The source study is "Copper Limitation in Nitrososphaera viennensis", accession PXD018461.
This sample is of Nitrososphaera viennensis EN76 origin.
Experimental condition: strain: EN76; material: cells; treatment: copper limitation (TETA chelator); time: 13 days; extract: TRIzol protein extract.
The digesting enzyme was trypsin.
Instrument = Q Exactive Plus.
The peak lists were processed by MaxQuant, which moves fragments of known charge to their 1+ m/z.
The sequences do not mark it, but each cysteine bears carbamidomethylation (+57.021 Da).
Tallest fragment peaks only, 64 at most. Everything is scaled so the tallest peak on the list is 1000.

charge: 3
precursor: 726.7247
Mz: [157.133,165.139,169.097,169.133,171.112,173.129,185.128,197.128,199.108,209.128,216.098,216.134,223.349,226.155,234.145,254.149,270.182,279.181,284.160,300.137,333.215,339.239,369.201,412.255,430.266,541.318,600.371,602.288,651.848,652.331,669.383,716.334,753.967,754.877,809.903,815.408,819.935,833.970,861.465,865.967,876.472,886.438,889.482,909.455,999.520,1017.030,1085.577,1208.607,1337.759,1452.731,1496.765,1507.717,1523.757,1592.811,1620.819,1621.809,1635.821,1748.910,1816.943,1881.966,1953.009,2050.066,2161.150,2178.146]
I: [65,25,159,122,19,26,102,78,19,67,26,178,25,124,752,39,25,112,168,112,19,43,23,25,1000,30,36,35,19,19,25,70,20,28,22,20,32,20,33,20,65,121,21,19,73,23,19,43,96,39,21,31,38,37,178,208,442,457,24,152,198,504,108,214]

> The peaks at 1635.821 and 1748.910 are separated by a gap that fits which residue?
The observed gap, 113.089, agrees with the residue mass of leucine or isoleucine (L/I), 113.084.

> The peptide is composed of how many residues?
The peptide has 19 residues.

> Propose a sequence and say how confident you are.
KPAMIEFSRLEFEGIPVSK (0.99)

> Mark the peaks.
y4 = 430.27 | y2 = 234.15 | y18 = 2050.07 | b15 = 1748.91 | b14 = 1635.82 | y14-NH3 M+1 = 1621.81 | y17 = 1953.01 | y2-H2O = 216.13 | y14-NH3 = 1620.82 | internal PVS = 284.16 | internal PA = 169.10 | y16 = 1881.97 | b2 = 226.16 | internal PV-CO = 169.13 | b3-H2O = 279.18 | internal PAM = 300.14 | internal PV = 197.13 | b2-NH3 = 209.13 | y6 = 600.37 | b5 = 541.32 | y4-H2O = 412.26 | y18-NH3²⁺ = 1017.03 | b14-NH3²⁺ = 809.90 | b11²⁺ = 651.85 | y3 = 333.22 | internal GI = 171.11

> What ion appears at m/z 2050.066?
m/z 2050.066 is y18: the last 18 residues (PAMIEFSRLEFEGIPVSK), charge 1+.

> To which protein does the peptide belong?
Glutamate--tRNA ligase (gltX, A0A060HN78), residues 351 to 369.